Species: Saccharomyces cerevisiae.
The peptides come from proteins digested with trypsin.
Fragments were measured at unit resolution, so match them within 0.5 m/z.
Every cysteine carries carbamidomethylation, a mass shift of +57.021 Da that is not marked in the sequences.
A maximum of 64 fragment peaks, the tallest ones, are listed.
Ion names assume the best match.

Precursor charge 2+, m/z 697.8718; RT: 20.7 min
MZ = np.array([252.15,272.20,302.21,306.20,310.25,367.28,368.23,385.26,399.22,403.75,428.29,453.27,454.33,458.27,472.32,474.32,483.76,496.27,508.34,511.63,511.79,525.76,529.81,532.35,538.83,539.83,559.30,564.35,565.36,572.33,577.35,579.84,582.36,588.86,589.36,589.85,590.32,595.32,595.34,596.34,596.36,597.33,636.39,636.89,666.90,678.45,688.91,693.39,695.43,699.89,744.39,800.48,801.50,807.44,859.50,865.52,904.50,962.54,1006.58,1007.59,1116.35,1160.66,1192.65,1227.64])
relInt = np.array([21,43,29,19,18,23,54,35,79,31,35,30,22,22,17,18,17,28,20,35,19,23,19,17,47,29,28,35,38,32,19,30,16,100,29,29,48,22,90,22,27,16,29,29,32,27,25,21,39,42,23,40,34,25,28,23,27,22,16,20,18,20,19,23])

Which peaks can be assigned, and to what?
y6 589.36; y8 +PN 800.48; b2 +NH 252.15; b3 +F 399.22; b4 +P 496.27; b5 +V 595.34; b7++ +PN 403.75; b8++ +V 453.27; b9 +G 962.54; b11++ +IT 588.86; y3-H2O 302.21; y5-H2O 472.32; b5-H2O 577.35; parent-H2O++ 688.91; b5 M+1 596.34

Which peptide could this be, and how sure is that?
1. NHFPVPNVGITLS (99%)